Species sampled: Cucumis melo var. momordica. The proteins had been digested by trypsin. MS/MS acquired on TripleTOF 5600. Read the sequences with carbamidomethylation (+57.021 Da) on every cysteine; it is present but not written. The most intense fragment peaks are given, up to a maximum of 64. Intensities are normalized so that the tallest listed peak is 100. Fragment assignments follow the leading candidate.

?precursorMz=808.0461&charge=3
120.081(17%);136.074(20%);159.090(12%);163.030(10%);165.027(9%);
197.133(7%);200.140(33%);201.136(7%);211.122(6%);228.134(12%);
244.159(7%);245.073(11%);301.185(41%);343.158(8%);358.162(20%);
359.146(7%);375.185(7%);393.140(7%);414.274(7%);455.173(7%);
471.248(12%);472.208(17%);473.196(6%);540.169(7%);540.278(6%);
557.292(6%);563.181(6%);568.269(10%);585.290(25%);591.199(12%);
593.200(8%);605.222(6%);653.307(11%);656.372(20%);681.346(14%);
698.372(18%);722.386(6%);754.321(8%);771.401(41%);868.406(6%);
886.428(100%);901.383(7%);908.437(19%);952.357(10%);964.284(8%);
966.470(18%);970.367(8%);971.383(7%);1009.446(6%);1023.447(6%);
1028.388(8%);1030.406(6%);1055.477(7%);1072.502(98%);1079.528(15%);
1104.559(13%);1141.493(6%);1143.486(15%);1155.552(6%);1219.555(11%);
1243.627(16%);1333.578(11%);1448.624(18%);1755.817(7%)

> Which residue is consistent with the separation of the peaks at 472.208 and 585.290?
The match is leucine or isoleucine (L/I): gap 113.082, residue mass 113.084.

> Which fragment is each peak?
* 886.428 = y9
* 1072.502 = y10
* 771.401 = y8
* 301.185 = y3
* 200.140 = a2
* 585.290 = b5
* 136.074 = imm(Y)
* 358.162 = internal LDE
* 656.372 = y7
* 1448.624 = y13
* 698.372 = b6
* 472.208 = b4
* 681.346 = b6-NH3
* 159.090 = imm(W)
* 228.134 = b2
* 471.248 = internal LDEL
* 1219.555 = y11
* 1333.578 = y12
* 568.269 = b5-NH3
* 343.158 = b3
* 1055.477 = y10-NH3
* 455.173 = b4-NH3
* 393.140 = internal YDN
* 414.274 = y4
* 868.406 = y9-H2O
* 557.292 = a5

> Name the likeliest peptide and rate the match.
#1 NLDELILYDNM(+15.99)WDDGNALGPK | 0.99